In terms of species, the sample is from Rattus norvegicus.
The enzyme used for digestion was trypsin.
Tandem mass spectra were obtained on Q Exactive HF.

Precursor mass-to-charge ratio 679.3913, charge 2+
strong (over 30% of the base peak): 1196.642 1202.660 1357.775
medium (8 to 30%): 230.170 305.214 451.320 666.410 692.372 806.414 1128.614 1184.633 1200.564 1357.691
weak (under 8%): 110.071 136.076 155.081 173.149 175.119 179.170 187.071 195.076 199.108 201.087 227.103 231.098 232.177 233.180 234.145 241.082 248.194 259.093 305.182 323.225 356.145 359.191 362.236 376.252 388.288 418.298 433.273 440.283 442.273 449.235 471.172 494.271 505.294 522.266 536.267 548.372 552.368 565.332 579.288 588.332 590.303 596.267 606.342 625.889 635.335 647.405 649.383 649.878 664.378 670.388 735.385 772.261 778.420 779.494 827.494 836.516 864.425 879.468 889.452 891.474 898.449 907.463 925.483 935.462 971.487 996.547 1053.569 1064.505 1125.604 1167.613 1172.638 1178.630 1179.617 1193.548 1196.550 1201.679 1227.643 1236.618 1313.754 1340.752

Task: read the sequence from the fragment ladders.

For precursor m/z 679.3913 and charge 2+: neutral mass 1356.768 Da.

y ions, from the C-terminus, starting at water plus a proton (19.018):
y1 451.320: +432.302 = K(+304.21)
y2 552.368: +101.048 = T
y3 666.410: +114.042 = N
y4 779.494: +113.084 = L/I
y5 836.516: +57.022 = G
y6 996.547: +160.031 = C(+57.02)
Spacing between the final y ion and MH+: 361.23 = G with the terminal +304.21

Reading from the N-terminal end, the b series starts at a proton (1.007):
b1 362.236: +361.229 = G with the terminal +304.21
b2 522.266: +160.030 = C(+57.02)
b3 579.288: +57.022 = G
b4 692.372: +113.084 = L/I
b5 806.414: +114.042 = N
b6 907.463: +101.049 = T
Final b -> MH+ less water: 432.30 = K(+304.21)

Calculated mass 1356.768 Da; matched peptide (+304.21)-GC(+57.02)GLNTK(+304.21). The ladders do not distinguish L from I.

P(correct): 99%
Explained peaks:
mz,ion
451.320,y1
552.368,y2
666.410,y3
779.494,y4
836.516,y5
996.547,y6
362.236,b1
522.266,b2
579.288,b3
692.372,b4
806.414,b5
907.463,b6
649.383,y3-NH3
889.452,b6-H2O
494.271,a2
664.378,a4
778.420,a5
879.468,a6
670.388,precursor-H2O++
1357.775,precursor
305.214,intact tag